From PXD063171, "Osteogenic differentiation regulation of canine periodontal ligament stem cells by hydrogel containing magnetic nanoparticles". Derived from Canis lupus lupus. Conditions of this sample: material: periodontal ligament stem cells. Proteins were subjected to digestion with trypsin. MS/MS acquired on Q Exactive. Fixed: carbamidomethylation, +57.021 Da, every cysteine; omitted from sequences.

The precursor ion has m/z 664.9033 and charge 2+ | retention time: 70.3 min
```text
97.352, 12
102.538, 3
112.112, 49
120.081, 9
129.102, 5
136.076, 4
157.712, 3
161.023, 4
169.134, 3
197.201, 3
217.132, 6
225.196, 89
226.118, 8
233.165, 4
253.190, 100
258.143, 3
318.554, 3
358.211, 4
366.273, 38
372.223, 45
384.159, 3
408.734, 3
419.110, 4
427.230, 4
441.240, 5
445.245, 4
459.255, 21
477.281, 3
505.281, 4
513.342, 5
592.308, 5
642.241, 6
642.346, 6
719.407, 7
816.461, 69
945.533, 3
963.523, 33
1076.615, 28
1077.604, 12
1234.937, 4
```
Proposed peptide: [Delta:H(2)C(2)]-LLLFPFLSPQK, probable, 85%; something unlisted, unlikely, 15%
PTMs: an acetaldehyde adduct on the N-terminus; Cleavages seen: 6 of 10; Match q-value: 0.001; Source protein: Prostacyclin synthase (PTGIS, A0A8I3PJM8); Position in protein: 383-393; Species: Canis lupus
Peak annotations:
y3 372.22
y4 459.26
y6 719.41
y7 816.46
y7++ 408.73
y8 963.52
y9 1076.62
b2 253.19
b3 366.27
b4 513.34
y1-H2O 129.10
y2-NH3 258.14
y4-H2O 441.24
a1 112.11
a2 225.20
int. PQ 226.12
int. LFP 358.21
int. PFLS 445.25
int. LFPF 505.28
immonium F 120.08